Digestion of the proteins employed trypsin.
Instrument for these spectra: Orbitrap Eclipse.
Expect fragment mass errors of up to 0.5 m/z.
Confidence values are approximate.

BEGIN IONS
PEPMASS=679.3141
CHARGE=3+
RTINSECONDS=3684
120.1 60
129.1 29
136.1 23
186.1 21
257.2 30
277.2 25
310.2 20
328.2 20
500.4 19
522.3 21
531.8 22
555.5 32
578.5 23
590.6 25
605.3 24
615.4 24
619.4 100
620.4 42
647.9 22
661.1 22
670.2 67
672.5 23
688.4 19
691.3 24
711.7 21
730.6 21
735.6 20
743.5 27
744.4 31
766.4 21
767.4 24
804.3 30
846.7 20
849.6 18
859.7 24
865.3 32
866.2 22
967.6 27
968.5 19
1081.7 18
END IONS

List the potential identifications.
AGGAAPATGSVDDEAFPDLM[Oxidation]K (firm)

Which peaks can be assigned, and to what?
522.3 y4, 619.4 y5, 766.4 y6, 1081.7 y9, 129.1 b2, 186.1 b3, 257.2 b4, 328.2 b5, 277.2 y2-NH3, 310.2 b5-H2O or y5++, 120.1 imm. F, 620.4 y5 iso1